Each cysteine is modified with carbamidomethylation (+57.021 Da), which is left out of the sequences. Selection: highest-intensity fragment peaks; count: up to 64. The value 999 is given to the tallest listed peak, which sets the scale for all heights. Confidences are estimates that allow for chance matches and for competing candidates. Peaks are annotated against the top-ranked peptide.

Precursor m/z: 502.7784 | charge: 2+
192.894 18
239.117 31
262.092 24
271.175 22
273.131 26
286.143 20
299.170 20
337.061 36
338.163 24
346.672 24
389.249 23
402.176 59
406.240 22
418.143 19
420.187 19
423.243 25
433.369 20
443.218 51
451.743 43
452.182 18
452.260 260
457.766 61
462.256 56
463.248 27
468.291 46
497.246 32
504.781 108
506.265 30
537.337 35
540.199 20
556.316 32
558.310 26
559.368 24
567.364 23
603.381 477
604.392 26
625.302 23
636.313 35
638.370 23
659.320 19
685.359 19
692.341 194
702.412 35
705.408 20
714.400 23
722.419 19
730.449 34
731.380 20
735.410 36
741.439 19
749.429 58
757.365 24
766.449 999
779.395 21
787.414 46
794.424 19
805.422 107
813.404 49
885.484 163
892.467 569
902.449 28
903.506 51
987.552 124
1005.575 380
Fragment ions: 389.249 (y3 +TIR); 603.381 (y5 +TI); 766.449 (y6 +Y); 903.506 (y7 +H); 452.260 (y7^2+); 239.117 (b2 +TH); 402.176 (b3 +Y); 271.175 (y2-17); 749.429 (y6-17); 885.484 (y7-18)
Call: THYTITIR - 0.85
PTMs: none
Formula: C45H73N13O13
Explained intensity: 43%
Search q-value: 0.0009
Organism: Homo sapiens
Peptide ends: one end was not made by the enzyme
Residues the ladder does not order: T4-I5, T6-R8

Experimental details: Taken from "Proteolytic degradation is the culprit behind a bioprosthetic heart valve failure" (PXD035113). The sample material stems from Homo sapiens. Proteolysis: trypsin. Measured on maXis.